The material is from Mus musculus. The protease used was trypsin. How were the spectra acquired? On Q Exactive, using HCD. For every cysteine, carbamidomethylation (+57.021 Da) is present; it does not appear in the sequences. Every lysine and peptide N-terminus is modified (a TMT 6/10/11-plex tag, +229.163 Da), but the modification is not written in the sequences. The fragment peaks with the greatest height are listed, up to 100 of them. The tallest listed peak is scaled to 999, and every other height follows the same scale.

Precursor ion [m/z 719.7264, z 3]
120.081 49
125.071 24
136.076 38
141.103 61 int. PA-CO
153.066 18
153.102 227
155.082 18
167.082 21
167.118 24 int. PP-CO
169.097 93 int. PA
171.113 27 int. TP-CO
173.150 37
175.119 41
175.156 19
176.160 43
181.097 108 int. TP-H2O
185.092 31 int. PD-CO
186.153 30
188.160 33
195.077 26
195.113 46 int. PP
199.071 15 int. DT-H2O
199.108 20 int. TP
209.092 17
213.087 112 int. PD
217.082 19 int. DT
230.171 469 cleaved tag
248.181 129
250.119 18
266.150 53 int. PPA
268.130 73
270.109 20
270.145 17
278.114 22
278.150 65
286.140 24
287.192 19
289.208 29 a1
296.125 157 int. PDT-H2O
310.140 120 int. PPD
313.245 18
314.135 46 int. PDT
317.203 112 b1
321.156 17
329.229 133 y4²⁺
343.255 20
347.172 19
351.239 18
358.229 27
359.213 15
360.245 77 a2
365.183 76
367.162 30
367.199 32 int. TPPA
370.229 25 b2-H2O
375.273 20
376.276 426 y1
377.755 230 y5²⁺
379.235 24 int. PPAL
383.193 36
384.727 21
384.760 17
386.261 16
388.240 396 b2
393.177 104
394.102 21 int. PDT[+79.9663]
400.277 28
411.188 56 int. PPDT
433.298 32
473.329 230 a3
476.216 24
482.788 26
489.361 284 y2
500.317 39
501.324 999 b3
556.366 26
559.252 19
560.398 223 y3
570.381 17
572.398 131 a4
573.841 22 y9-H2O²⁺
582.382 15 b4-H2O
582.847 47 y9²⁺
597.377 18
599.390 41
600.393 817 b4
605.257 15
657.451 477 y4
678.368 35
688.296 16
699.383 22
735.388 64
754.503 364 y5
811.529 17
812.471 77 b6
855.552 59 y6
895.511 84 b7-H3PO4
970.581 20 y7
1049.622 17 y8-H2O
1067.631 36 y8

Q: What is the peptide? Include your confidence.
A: SALVPDT[+79.9663]PPDTPPALK 0.99

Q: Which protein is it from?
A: MAP7 domain-containing protein 1 (Map7d1, A2AJI0), residues 43 to 58.

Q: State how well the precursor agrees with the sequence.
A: m/z calculated: 719.7251. Resulting error: +1.8 ppm.

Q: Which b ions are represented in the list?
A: b1, b2, b3, b4 and b6.